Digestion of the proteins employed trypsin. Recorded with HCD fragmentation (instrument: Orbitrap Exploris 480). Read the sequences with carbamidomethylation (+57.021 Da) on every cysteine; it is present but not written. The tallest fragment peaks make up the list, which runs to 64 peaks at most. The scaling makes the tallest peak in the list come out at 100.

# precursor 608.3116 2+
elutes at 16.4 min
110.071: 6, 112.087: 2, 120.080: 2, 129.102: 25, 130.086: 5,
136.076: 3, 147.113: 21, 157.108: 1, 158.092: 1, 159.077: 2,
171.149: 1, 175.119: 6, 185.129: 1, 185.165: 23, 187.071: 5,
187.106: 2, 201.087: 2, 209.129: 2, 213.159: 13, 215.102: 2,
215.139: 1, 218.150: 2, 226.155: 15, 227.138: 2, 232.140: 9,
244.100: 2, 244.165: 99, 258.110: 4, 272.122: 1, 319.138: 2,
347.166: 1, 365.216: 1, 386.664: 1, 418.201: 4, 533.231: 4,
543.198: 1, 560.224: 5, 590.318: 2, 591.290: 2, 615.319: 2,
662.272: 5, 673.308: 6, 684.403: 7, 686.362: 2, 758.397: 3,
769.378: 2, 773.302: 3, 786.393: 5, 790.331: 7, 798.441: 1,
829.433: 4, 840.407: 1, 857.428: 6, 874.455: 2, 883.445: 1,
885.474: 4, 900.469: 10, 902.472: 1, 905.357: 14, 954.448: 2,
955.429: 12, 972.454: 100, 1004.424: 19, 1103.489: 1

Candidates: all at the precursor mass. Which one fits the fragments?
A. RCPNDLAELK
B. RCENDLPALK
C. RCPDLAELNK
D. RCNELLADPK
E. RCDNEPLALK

Chosen: D (RCNELLADPK).

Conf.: very high
What each peak is: 112.087 -> immonium R-NH3 | 129.102 -> y1-H2O | 130.086 -> y1-NH3 | 147.113 -> y1 | 159.077 -> int(AD-CO) | 185.129 -> int(LA) | 187.071 -> int(AD) | 226.155 -> y2-H2O | 227.138 -> y2-NH3 | 244.165 -> y2 | 543.198 -> b4-NH3 | 560.224 -> b4 | 673.308 -> b5 | 758.397 -> a6 | 786.393 -> b6 | 829.433 -> a7 | 840.407 -> b7-NH3 | 857.428 -> b7 | 954.448 -> b8-H2O | 955.429 -> b8-NH3 | 972.454 -> b8
Another precursor seems to contribute: LVVDQEDADGR, charge 2, m/z 608.79; its peaks: 175.119 -> y1 | 213.159 -> b2 | 232.140 -> y2 | 347.166 -> y3 | 418.201 -> y4 | 533.231 -> y5 | 662.272 -> y6 | 790.331 -> y7 | 905.357 -> y8 | 1004.424 -> y9 | 1103.489 -> y10